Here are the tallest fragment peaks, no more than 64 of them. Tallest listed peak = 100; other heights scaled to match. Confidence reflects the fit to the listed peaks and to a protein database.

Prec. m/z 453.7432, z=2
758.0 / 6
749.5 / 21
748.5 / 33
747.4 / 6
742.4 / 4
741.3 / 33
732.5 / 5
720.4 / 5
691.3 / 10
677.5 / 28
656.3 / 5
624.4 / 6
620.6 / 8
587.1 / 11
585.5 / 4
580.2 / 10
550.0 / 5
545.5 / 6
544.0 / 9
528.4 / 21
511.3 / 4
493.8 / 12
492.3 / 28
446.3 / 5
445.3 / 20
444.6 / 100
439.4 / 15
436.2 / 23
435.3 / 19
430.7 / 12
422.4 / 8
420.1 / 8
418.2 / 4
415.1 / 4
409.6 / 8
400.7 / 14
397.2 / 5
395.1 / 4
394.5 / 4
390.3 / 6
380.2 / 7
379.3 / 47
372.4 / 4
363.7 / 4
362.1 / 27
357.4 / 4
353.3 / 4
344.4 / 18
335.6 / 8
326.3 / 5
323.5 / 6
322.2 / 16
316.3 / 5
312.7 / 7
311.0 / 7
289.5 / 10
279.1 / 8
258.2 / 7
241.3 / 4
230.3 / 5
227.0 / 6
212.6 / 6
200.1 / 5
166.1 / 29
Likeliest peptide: ASAGQLGFR
Confidence in the match: 0.99
Alternatives: nothing close
Mods: none
Precursor error: -0.1 ppm
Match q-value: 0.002
Protein: Small ribosomal subunit protein uS11 (rpsK, A0A136WDB6)
Position in protein: 48-56
Species: Anaerotignum neopropionicum
Precursor neutral mass: 905.472 Da
Order not shown by the fragments: A1-S2
Peaks accounted for: [(230.3, "b3"), (322.2, "y2"), (379.3, "y3"), (380.2, "y3 isotope"), (397.2, "b5-18"), (415.1, "b5"), (444.6, "parent-18^2+"), (492.3, "y4"), (511.3, "b6-17"), (528.4, "b6"), (585.5, "b7"), (620.6, "y5"), (677.5, "y6"), (732.5, "b8"), (748.5, "y7")]

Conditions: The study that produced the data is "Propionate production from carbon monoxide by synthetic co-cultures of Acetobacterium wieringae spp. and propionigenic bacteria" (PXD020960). Species in the dataset: Acetobacterium wieringae and Anaerotignum neopropionicum DSM 3847. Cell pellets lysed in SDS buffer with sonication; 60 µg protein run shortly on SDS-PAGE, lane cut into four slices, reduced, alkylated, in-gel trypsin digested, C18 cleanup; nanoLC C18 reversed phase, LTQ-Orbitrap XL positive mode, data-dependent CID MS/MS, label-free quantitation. Experimental condition: strain: Acetobacterium wieringae strain JM + Anaerotignum neopropionicum DSM 3847; material: cell pellet; treatment: carbon monoxide with 20 mM acetate; medium: basal medium with 1 mM formate, 0.1 g/L yeast extract, 20 mM acetate, CO/N2/CO2 (50:30:20) headspace; time: day 15; extract: SDS lysate, in-gel trypsin digest; fraction: gel slice 4. Protein digestion was performed with trypsin. Peptides were fragmented with CID. Fragment m/z values are accurate only to about 0.5.